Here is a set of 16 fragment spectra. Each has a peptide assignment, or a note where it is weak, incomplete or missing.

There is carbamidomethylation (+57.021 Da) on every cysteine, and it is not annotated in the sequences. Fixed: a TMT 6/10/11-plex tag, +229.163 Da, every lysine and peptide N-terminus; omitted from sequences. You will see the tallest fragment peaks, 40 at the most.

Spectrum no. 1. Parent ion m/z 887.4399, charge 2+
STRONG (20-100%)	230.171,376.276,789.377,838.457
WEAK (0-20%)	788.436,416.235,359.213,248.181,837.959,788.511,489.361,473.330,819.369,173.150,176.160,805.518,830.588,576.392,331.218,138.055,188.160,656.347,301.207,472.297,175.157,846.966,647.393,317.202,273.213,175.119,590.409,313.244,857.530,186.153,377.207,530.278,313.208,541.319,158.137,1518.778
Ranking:
- ADNSSDS(+79.97)PTTLK	very high, 98%
Chemical formula: C65[13C]8H123N16[15N]2O30P; Bonds covered: 8 of 11; Stretches of unproven order: S4-D6, P8-T9
Peak identities: {"230.17": "intact tag", "376.28": "y1", "838.46": "prec-H3PO4^2", "416.24": "b2", "788.51": "y5", "489.36": "y2", "819.37": "b6", "301.21": "b1", "273.21": "a1", "590.41": "y3", "857.53": "y6-H3PO4", "530.28": "b3"}

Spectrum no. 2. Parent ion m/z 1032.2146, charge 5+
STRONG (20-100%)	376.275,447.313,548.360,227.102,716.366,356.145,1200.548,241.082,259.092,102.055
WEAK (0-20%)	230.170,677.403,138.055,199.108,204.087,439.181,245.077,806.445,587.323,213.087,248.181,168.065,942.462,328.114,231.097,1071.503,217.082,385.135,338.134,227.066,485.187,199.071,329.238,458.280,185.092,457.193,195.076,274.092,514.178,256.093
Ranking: none found

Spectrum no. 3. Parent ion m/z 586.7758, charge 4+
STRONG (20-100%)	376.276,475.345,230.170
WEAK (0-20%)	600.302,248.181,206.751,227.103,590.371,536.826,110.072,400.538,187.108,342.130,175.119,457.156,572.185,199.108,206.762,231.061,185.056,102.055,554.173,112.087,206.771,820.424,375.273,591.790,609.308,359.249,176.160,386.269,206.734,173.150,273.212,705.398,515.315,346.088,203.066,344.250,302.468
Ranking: no peptide assigned

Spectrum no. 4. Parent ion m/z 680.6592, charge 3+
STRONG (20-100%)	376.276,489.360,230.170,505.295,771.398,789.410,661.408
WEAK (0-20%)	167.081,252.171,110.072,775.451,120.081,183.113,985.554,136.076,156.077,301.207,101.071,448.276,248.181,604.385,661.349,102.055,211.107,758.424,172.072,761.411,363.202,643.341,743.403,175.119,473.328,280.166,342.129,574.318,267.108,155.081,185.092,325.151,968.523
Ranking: no confident match

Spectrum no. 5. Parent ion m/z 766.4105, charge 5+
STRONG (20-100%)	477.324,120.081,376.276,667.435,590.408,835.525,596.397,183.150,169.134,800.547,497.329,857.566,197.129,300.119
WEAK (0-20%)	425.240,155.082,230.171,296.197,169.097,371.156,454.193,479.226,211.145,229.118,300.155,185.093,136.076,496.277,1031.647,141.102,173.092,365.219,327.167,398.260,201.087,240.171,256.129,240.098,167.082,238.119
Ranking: no reliable match

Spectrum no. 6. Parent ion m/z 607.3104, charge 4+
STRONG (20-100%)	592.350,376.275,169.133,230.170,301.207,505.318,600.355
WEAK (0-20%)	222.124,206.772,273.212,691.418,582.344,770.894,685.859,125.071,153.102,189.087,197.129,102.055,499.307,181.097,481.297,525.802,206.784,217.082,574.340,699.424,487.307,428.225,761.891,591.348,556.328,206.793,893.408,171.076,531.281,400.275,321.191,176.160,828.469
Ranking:
- APTTVEDRVGDST(+79.97)PVSEK	moderate, 65%
- APTTVEDRVGDS(+79.97)TPVSEK	very low, 30%
Peak identities for the first candidate: {"592.35": "y3", "376.28": "y1", "169.13": "PV-CO internal", "230.17": "intact tag", "301.21": "b1", "505.32": "y2", "600.36": "b4", "273.21": "a1", "691.42": "y4", "582.34": "b4-H2O", "770.89": "b13-H3PO4^2", "685.86": "b11^2", "189.09": "SE-CO internal", "197.13": "PV internal", "102.06": "imm(E)", "499.31": "b3", "481.30": "b3-H2O", "217.08": "SE internal", "574.34": "y3-H2O", "699.42": "b5", "487.31": "y2-H2O", "428.23": "DRVG internal", "828.47": "b6"}

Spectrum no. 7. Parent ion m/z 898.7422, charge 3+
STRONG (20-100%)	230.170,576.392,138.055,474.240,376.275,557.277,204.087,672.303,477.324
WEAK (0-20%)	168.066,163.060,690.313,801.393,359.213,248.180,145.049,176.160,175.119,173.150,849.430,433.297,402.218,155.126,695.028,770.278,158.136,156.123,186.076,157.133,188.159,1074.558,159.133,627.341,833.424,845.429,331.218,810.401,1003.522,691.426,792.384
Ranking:
- EDT(+79.97)DHEEKAS(+79.97)NEDVTK	very high, 99%
Chemical formula: C97[13C]12H177N24[15N]3O47P2; Bonds covered: 7 of 15; Stretches of unproven order: T3-D4, H5-E12
Peak identities: {"230.17": "intact tag", "576.39": "y3", "474.24": "b2", "376.28": "y1", "557.28": "b3-H3PO4", "672.30": "b4-H3PO4", "477.32": "y2", "359.21": "b1", "402.22": "y5-NH3^2", "770.28": "b4", "1074.56": "y8-H3PO4", "331.22": "a1", "1003.52": "y7-H3PO4", "691.43": "y4"}

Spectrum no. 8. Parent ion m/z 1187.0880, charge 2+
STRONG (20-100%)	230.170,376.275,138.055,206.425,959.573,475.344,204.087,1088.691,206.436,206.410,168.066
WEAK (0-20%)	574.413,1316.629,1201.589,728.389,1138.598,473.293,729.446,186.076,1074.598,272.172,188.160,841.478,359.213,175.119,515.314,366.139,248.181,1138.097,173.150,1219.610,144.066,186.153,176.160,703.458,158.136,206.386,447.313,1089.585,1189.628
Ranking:
- ERGSS(+79.97)LSGTDDGAQEVVK	low, 40%
- ERGS(+79.97)SLSGTDDGAQEVVK	very low, 25%
- ERGSSLS(+79.97)GTDDGAQEVVK	very low, 20%
- ERGSSLSGT(+79.97)DDGAQEVVK	very low, 10%
Peak identities for the first candidate: {"230.17": "intact tag", "376.28": "y1", "959.57": "y7", "475.34": "y2", "574.41": "y3", "1316.63": "b11-H3PO4", "1201.59": "b10-H3PO4", "728.39": "b5-H3PO4", "1138.60": "prec-H3PO4^2 M+1", "1074.60": "y8", "841.48": "b6-H3PO4", "359.21": "b1", "515.31": "b2", "1138.10": "prec-H3PO4^2", "703.46": "y4", "1189.63": "y9"}

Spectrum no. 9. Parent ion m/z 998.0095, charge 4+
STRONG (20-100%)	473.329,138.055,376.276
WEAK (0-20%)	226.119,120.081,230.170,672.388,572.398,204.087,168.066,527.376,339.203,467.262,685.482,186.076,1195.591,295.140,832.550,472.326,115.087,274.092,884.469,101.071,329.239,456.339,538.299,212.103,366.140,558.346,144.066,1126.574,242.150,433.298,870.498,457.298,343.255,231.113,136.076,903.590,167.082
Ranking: unidentified

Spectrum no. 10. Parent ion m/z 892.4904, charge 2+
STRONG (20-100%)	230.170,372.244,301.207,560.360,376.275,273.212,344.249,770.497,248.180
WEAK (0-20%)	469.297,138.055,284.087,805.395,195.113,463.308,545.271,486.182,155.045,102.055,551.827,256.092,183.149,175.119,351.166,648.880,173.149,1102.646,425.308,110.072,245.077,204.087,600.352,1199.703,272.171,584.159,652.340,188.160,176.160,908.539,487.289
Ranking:
- AAPPPPSS(+79.97)PLPSK	moderate, 80%
- AAPPPPS(+79.97)SPLPSK	very low, 15%
Peak identities for the first candidate: {"230.17": "intact tag", "372.24": "b2", "301.21": "b1", "560.36": "y3", "376.28": "y1", "273.21": "a1", "344.25": "a2", "770.50": "y5", "469.30": "b3", "195.11": "PP internal", "463.31": "y2"}

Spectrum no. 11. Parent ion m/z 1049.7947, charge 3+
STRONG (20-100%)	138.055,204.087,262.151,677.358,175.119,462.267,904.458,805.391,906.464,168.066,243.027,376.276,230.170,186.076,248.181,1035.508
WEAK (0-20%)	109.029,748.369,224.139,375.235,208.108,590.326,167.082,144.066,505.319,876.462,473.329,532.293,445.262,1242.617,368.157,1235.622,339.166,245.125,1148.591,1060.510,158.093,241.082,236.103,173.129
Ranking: none found

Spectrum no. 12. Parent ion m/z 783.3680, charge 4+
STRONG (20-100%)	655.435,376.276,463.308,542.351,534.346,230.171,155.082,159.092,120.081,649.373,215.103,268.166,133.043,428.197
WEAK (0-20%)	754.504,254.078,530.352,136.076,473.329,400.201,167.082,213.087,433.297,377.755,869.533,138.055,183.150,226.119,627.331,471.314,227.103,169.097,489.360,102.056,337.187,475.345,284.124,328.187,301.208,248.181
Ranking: no reliable match

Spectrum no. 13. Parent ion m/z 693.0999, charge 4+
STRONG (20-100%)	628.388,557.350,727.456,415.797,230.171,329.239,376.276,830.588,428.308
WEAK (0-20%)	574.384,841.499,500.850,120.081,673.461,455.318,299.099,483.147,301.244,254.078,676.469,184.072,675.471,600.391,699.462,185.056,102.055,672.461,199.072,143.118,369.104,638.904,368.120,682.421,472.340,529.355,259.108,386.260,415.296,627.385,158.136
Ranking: unidentified

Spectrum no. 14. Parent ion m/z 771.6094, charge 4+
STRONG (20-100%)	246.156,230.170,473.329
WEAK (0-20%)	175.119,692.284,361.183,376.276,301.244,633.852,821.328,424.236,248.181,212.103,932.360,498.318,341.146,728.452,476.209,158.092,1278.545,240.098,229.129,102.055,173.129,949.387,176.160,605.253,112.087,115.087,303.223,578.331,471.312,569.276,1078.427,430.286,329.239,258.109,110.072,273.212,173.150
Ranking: no reliable match

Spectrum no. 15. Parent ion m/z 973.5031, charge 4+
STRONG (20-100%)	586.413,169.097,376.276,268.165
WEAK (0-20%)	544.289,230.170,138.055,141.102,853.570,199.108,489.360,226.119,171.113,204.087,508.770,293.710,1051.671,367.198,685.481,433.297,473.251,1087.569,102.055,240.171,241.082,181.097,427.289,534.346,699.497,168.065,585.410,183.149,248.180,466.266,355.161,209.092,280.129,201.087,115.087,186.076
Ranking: no peptide assigned

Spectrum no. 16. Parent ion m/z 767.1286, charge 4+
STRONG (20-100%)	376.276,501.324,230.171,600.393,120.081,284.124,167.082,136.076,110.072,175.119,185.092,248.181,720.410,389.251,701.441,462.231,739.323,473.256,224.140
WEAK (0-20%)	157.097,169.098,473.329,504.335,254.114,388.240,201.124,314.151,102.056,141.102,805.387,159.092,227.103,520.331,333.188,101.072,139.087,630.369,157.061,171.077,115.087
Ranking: no confident match

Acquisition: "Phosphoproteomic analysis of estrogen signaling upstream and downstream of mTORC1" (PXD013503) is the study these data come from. Source organism: Homo sapiens. Instrument: Q Exactive.